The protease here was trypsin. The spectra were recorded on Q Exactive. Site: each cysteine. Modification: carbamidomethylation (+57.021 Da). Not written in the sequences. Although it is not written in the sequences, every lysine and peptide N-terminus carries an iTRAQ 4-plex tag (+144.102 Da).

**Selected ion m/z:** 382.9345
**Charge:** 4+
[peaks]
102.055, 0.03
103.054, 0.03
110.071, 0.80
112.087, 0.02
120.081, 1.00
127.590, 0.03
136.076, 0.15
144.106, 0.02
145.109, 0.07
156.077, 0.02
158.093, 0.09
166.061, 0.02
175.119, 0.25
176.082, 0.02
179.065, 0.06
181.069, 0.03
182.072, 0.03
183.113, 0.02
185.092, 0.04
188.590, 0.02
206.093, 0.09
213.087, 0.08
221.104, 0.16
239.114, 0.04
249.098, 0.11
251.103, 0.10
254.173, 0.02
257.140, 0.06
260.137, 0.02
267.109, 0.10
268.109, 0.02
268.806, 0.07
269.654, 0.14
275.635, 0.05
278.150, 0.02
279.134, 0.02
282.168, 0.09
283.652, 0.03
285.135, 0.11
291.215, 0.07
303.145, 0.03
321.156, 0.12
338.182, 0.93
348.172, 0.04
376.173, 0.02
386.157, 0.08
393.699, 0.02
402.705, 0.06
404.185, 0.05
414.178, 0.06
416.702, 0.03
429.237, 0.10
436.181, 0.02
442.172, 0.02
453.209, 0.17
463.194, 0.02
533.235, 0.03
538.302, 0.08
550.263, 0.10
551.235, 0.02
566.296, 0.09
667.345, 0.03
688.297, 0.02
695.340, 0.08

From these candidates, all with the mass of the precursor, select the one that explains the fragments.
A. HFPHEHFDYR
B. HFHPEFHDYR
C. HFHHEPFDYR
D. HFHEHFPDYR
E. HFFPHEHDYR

Answer D: HFHEHFPDYR. Matched b and y ion counts: 5 for A, 7 for B, 8 for C, 12 for D and 5 for E.

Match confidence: 0.99
Peak labels: imm(F) at 120.08 | y(2) at 338.18 | imm(H) at 110.07 | y(1) at 175.12 | y(3) at 453.21 | imm(Y) at 136.08 | y(2)-NH3 at 321.16 | int. HE-H2O at 249.10 | int. FH at 285.14 | int. HE at 267.11 | b(2) at 429.24 | y(4) at 550.26 | b(3) at 566.30 | b(1) at 282.17 | y(1)-NH3 at 158.09 | b(4) at 695.34 | int. PD at 213.09 | a(3) at 538.30 | cleaved tag at 145.11 | int. FH-CO at 257.14 | int. FHE at 414.18 | y(4)(2+) at 275.64 | int. HE-CO at 239.11 | b(4)(2+) at 348.17 | int. PD-CO at 185.09 | b(3)(2+) at 283.65 | a(4) at 667.35 | y(4)-NH3 at 533.24 | b(5)(2+) at 416.70 | imm(E) at 102.06 | y(3)-NH3 at 436.18 | imm(R-NH3) at 112.09 | int. FHEH at 551.24 | a(1) at 254.17